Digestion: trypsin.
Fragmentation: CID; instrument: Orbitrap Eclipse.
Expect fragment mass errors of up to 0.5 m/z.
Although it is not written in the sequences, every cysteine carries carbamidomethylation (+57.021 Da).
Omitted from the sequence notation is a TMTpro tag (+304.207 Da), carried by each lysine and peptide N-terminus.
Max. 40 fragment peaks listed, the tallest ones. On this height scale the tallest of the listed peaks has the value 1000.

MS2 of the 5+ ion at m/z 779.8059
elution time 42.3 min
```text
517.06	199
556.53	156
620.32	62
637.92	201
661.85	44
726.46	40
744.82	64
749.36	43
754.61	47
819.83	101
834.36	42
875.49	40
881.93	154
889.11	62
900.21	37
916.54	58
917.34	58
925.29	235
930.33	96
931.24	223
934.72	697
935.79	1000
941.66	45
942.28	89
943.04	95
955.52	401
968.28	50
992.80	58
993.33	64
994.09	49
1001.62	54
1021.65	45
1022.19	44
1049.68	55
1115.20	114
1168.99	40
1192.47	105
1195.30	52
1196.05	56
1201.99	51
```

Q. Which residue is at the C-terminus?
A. Arginine, symbol R.

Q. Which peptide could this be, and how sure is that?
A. AEDEGSTEEGGKADEDKSDAEGKPAR
Conf.: very strong, 99%

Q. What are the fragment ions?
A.
517.06  y7 2+
620.32  b3
749.36  b4
875.49  b6-H2O
881.93  y17 3+ or b17-H2O 3+
935.79  b13 2+
955.52  b19 3+
1115.20  b16 2+

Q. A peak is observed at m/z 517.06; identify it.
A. The ion y7 2+ gives the peak at m/z 517.06; it corresponds to the last 7 residues (AEGKPAR), charge 2+.

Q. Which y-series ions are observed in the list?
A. y7.

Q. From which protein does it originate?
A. Transcription elongation factor A protein-like 5 (Tceal5, Q8CCT4), residues 18 to 43.